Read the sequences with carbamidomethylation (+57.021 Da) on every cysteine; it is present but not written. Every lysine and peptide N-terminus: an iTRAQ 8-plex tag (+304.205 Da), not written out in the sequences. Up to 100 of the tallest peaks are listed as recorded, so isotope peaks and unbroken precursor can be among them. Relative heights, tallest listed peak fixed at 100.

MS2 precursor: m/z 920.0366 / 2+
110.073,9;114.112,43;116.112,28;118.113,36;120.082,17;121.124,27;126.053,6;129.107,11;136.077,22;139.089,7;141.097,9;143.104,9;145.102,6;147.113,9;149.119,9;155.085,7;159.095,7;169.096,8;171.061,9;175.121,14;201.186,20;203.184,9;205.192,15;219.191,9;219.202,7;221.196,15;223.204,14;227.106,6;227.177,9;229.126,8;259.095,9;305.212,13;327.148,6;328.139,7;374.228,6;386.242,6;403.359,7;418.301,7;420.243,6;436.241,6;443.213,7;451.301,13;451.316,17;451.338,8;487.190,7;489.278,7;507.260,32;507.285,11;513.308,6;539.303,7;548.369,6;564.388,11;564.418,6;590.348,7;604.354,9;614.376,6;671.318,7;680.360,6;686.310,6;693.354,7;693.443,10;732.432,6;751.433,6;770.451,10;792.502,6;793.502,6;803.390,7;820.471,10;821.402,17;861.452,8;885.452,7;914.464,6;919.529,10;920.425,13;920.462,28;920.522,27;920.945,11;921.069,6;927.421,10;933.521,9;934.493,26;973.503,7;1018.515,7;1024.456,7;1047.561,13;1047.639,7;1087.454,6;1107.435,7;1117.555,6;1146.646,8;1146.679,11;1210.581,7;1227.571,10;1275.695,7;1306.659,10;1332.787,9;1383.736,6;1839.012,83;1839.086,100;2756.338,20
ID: SDWQLIVELK
Match probability: 90%
Modifications: only the fixed ones; Formula: C71[13C]14H139N19[15N]2O23; Precursor error: -9.6 ppm; Intensity explained: 27%; Cleavages seen: 7 of 9; Source protein: Eukaryotic translation initiation factor 5B (EIF5B, A0ABI7W3M4); Protein positions: 1204-1213; Species: Felis catus
Peak annotations: [(1839.086, "precursor"), (114.112, "tag reporter"), (118.113, "tag reporter"), (116.112, "tag reporter"), (934.493, "b5"), (451.316, "y1"), (821.402, "b4"), (305.212, "whole tag"), (1047.561, "b6"), (693.443, "y3"), (1146.646, "b7"), (693.354, "b3"), (1275.695, "b8"), (803.390, "b4-H2O"), (792.502, "y4")]

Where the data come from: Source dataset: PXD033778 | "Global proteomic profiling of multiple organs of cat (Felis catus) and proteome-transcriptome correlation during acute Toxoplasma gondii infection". The sample was obtained from Felis catus. Sample conditions: time: 7 days post-infection. The peptides result from digestion with trypsin. The instrument used was TripleTOF 5600.